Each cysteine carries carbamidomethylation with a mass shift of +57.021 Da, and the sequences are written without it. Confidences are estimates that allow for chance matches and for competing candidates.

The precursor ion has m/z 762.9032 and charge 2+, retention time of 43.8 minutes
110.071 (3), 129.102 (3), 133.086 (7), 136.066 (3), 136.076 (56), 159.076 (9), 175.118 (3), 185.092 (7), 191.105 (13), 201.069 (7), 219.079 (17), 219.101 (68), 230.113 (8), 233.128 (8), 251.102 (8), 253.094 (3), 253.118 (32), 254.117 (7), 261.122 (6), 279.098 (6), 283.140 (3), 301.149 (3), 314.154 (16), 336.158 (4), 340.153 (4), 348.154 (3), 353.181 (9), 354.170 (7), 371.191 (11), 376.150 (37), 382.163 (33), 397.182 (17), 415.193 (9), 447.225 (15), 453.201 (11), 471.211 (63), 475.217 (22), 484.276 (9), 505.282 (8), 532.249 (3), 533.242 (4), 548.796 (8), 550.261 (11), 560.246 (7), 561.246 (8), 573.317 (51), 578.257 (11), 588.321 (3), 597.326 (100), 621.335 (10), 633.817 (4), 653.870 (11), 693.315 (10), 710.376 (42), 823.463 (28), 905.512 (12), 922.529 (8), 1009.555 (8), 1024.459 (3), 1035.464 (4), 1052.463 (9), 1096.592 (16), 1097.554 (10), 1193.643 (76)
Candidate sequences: {"MSIPSSVIHPAMVR": "99%"}
Modified residues: none
Explained intensity: 44%
Species: Homo sapiens
Observed mass: 1523.792 Da
Peak identities: y1 = 175.118; y5 = 573.317; y6 = 710.376; y7 = 823.463; y8 = 922.529; y9 = 1009.555; y9 2+ = 505.282; y10 = 1096.592; y10 2+ = 548.796; y11 = 1193.643; y11 2+ = 597.326; y12 2+ = 653.870; b2 = 219.079; y11-H2O 2+ = 588.321; b2-H2O = 201.069; b3-H2O = 314.154; internal-PS = 185.092; internal-PSSV = 371.191; internal-PSSVI = 484.276; internal-PSSVIH = 621.335; Imm-H = 110.071

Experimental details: Species of origin: Homo sapiens. The technique used to fragment the peptides was HCD.